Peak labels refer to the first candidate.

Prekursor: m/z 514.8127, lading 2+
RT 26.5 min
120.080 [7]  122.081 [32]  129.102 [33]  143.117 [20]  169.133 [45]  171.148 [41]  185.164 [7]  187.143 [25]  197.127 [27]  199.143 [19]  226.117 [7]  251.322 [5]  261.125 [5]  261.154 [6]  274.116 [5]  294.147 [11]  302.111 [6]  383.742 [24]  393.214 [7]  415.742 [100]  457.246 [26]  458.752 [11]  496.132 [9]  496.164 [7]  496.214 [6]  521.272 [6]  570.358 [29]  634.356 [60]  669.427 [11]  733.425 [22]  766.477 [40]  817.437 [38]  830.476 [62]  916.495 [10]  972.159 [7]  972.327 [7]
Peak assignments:
y2: 261.154
y4: 521.272
y5: 634.356
y6: 733.425
y7: 830.476
y7(2+): 415.742
b2: 199.143
y1-H2O: 129.102
y5-CH4SO: 570.358
y6-CH4SO: 669.427
y7-CH4SO: 766.477
y7-CH4SO(2+): 383.742
a2: 171.148
int. VP-CO: 169.133
int. VP: 197.127
int. LM[Oxidation]: 261.125
int. PVLM[Oxidation]: 457.246
Assignment: VVPVLM[Oxidation]LNK (0.99)
PTMs: oxidation on M6; Calculated mass: 1027.6100 Da; Precursor mass error: +0.8 ppm; Intensity explained: 71%; Protein match: Elongation factor 2 (SS50377_15477, V6LIQ4); Residues: 146-154

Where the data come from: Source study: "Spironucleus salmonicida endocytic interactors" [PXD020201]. Biological source: Spironucleus salmonicida. Experimental condition: extract: native anti-HA co-immunoprecipitation eluate. Proteolysis: trypsin. Note that the instrument was Orbitrap Fusion Lumos.